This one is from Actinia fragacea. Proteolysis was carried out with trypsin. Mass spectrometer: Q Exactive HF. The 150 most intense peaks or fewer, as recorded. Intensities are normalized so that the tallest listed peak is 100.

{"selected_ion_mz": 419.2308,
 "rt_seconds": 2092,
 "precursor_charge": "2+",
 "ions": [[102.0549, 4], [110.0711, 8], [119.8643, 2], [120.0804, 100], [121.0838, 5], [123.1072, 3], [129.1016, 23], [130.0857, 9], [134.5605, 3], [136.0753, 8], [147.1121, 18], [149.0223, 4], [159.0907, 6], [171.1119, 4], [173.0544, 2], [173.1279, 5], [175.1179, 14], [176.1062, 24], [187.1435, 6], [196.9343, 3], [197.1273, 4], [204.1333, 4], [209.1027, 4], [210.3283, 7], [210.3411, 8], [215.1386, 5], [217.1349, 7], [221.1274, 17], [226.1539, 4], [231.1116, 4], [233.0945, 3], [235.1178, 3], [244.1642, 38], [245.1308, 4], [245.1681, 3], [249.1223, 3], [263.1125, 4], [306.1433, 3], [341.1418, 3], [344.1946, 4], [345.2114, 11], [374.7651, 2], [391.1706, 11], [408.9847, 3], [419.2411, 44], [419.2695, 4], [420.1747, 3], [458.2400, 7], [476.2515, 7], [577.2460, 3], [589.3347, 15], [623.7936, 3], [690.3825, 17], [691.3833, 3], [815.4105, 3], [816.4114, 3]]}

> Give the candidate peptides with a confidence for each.
- FTIMTPK, confident

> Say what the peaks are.
120.0804 F immonium | 121.0838 F immonium M+1 | 129.1016 y1-18 | 130.0857 y1-17 | 147.1121 y1 | 187.1435 internal-TI-28 | 197.1273 internal-TI-18 | 215.1386 internal-TI | 217.1349 internal-IM-28 | 221.1274 a2 | 226.1539 y2-18 | 231.1116 b2-18 | 233.0945 internal-MT | 244.1642 y2 | 245.1308 internal-IM | 245.1681 y2 M+1 | 249.1223 b2 | 344.1946 b3-18 | 345.2114 y3 | 458.2400 y4-18 | 476.2515 y4 | 589.3347 y5 | 690.3825 y6 | 691.3833 y6 M+1

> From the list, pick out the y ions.
y1, y2, y3, y4, y5 and y6.

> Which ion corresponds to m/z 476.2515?
At m/z 476.2515: y4, corresponding to the last 4 residues (MTPK), charge 1+.

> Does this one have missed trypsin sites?
None.

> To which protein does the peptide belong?
Uncharacterized protein LOC116295620 isoform X1 (LOC116295620, A0A6P8I381, Actinia tenebrosa), residues 100 to 106.